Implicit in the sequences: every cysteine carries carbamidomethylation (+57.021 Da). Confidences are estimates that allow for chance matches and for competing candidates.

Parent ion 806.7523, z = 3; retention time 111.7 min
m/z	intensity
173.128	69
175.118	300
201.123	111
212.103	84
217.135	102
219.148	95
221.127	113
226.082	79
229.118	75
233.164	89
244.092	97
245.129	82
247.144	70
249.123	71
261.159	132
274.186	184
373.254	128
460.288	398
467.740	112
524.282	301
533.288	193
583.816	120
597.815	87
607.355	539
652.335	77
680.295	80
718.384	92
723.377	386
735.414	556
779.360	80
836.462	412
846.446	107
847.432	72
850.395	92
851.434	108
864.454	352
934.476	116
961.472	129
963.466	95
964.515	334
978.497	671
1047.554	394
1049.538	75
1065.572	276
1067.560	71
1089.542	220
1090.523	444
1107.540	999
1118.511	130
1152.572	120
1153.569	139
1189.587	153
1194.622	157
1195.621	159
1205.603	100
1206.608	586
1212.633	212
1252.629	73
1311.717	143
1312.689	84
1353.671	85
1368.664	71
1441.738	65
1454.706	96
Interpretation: LSNISHAIQTFVENEQFSVVR (0.99)
Modifications: none
Calculated monoisotopic mass: 2417.2339 Da
Precursor mass error: +0.5 ppm
Share of listed intensity explained: 82%
Precursor neutral mass: 2417.235 Da
Order taken from the database: L1-S2, N3-H6
Annotation:
y1 +R: 175.118
y2 +V: 274.186
y3 +V: 373.254
y4 +S: 460.288
y5 +F: 607.355
y6 +Q: 735.414
y7 +E: 864.454
y8 +N: 978.497
y9 +E: 1107.540
y10 +V: 1206.608
y11 +F: 1353.671
y12 +T: 1454.706
b2 +LS: 201.123
b6: 652.335
b7 +A: 723.377
b8 +I: 836.462
b9 +Q: 964.515
b10 +T: 1065.572
b10^2: 533.288
b11 +F: 1212.633
b12 +V: 1311.717
y6-NH3: 718.384
y7-H2O: 846.446
y7-NH3: 847.432
y8-NH3: 961.472
y9-H2O: 1089.542
y9-NH3: 1090.523
y10-NH3: 1189.587
b10-H2O: 1047.554
b10-H2O^2: 524.282
b11-H2O: 1194.622
b11-NH3: 1195.621
b11-H2O^2: 597.815
a2: 173.128
FV-CO internal: 219.148
TF-CO internal: 221.127
EN-H2O internal: 226.082
VE internal: 229.118
EN internal: 244.092
FV internal: 247.144
TF internal: 249.123

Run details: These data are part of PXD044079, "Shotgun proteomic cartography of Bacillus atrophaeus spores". Material from Bacillus atrophaeus ATCC 9372 was analysed. The sample: strain: ATCC 9372; material: spores; extract: SDS-PAGE single band, trypsin digest. Proteins were subjected to digestion with trypsin. Source instrument: Q Exactive HF.